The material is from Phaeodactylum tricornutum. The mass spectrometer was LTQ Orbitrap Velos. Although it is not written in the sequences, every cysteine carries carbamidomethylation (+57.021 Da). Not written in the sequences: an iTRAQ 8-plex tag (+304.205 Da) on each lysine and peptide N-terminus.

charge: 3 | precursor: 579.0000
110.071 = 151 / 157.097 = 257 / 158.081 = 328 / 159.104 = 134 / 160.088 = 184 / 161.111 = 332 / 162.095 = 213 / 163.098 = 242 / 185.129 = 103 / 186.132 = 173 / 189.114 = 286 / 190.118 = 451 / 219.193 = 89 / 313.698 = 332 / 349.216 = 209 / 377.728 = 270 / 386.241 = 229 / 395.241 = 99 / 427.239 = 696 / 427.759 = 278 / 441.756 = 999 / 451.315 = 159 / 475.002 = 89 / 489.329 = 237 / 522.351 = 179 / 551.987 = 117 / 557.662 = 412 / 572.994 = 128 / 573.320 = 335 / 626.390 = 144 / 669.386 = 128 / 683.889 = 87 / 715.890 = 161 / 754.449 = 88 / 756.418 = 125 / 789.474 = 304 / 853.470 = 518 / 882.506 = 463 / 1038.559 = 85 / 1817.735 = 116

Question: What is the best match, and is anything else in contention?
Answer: ALHAGQPSM(ox)AK
Match confidence: 99%

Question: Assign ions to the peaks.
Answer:
110.071  immonium H
313.698  b3 2+
349.216  b4 2+
377.728  b5 2+
395.241  y5-CH4SO 2+
427.239  y5 2+
441.756  b6 2+
451.315  y1
489.329  b2
522.351  y2
557.662  precursor-CH4SO 3+
572.994  precursor-H2O 3+
573.320  precursor-NH3 3+
626.390  b3
669.386  y3
754.449  b5
756.418  y4
789.474  y5-CH4SO
853.470  y5
882.506  b6
1038.559  y7

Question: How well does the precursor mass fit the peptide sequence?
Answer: m/z (calc) = 578.9975; error = +4.2 ppm.

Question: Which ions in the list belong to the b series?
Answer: b2, b3, b4, b5 and b6.

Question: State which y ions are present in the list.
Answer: y1, y2, y3, y4, y5 and y7.